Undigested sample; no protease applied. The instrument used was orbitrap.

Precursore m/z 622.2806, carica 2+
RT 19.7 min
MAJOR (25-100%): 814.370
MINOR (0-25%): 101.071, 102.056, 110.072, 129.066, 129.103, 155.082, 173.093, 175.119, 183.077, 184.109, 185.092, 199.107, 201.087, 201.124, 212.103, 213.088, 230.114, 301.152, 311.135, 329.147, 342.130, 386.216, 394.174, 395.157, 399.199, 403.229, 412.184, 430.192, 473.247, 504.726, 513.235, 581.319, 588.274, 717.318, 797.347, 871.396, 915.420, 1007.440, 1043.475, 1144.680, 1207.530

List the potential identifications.
EAQTPEDSPNR, probability 99%

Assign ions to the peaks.
101.07,imm. Q
102.06,a1
173.09,a2
175.12,y1
183.08,b2-H2O
184.11,int. PN-CO
185.09,int. SP
199.11,int. TP
201.09,b2
212.10,int. PN
230.11,int. QT
301.15,a3
311.14,b3-H2O
329.15,b3
342.13,int. PED
386.22,y3
412.18,b4-H2O
430.19,b4
473.25,y4
513.24,y9-H2O^2+
588.27,y5
717.32,y6
797.35,y7-NH3
814.37,y7
915.42,y8
1043.48,y9

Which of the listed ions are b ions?
b2, b3 and b4.

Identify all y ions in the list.
y1, y3, y4, y5, y6, y7, y8 and y9.

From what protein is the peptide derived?
Trans-Golgi network integral membrane protein 2 (TGOLN2, O43493), residues 143 to 153.

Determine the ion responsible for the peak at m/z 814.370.
Peak m/z 814.370 -> y7: the last 7 residues (PEDSPNR), charge 1+.